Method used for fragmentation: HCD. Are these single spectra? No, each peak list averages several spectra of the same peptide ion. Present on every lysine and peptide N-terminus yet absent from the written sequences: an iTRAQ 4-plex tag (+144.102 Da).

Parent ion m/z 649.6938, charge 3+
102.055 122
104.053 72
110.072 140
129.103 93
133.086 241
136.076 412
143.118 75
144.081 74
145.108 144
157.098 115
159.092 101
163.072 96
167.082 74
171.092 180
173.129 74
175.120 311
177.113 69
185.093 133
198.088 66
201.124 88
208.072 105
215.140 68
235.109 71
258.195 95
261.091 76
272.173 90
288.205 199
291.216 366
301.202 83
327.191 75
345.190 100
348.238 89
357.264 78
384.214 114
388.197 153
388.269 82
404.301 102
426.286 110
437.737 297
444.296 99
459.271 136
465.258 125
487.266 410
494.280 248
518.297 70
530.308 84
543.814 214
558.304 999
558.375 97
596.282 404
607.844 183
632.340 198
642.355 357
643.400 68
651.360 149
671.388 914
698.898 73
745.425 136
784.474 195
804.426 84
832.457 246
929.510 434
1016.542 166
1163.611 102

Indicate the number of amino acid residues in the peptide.
It contains 16 residues.

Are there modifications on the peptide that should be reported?
No modifications to list.

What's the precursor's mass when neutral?
Multiplying (m/z − 1.00728) by 3 gives a neutral mass of 1946.060 Da.

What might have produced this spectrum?
ENVALIFSPSLNTELR
Chance of being right: 99%
Close rivals: nothing close

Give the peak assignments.
175.120 y1, 288.205 y2, 518.297 y4, 632.340 y5, 745.425 y6, 832.457 y7, 929.510 y8, 465.258 y8++, 1016.542 y9, 1163.611 y10, 388.197 b2, 487.266 b3, 558.304 b4, 671.388 b5, 784.474 b6, 459.271 a3, 530.308 a4, 643.400 a5, 157.098 int. SP-CO, 167.082 int. SP-H2O, 173.129 int. SL-CO, 185.093 int. SP, 201.124 int. SL, 235.109 int. FS, 102.055 imm E, 145.108 whole tag

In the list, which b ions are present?
b2, b3, b4, b5 and b6.

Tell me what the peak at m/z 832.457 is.
The peak at m/z 832.457 is the ion y7, which here means the last 7 residues (SLNTELR), charge 1+.

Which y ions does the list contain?
y1, y2, y4, y5, y6, y7, y8, y9 and y10.